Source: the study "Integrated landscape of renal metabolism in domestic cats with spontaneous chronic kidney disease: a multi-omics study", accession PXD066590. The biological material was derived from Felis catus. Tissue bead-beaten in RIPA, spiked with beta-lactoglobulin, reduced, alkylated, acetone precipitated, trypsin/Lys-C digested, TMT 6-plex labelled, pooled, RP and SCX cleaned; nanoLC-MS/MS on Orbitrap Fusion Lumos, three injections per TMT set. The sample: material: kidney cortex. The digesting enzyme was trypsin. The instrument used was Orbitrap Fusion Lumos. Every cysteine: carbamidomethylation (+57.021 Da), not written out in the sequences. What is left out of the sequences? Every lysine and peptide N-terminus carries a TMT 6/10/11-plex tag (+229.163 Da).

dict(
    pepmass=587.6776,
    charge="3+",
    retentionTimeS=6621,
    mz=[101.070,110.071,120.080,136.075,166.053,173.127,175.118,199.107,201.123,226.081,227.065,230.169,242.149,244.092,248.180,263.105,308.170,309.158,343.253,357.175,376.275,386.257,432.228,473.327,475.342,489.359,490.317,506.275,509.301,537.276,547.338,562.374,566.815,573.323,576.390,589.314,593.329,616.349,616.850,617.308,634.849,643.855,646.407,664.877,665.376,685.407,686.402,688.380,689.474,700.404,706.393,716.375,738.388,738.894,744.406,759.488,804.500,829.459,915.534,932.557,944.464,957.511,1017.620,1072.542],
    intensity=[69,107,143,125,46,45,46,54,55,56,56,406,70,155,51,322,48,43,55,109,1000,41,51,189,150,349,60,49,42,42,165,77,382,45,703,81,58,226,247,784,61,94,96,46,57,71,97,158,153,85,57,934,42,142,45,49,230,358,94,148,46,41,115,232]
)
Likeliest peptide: SDGQVIQDISLK 99%
Error: +1.4 ppm
Intensity explained: 61%
Protein: DENN domain containing 10 (DENND10, A0ABI7WR97)
Residues: 293-304
Species: Felis catus
Marked peaks: 376.275: y1; 489.359: y2; 576.390: y3; 689.474: y4; 804.500: y5; 932.557: y6; 432.228: b2; 617.308: b4; 716.375: b5; 829.459: b6; 957.511: b7; 1072.542: b8; 915.534: y6-NH3; 589.314: a4; 688.380: a5; 173.127: IS-CO internal; 201.123: IS internal; 242.149: IQ internal; 244.092: QD internal; 357.175: IQD internal; 101.070: imm(Q); 230.169: tag ion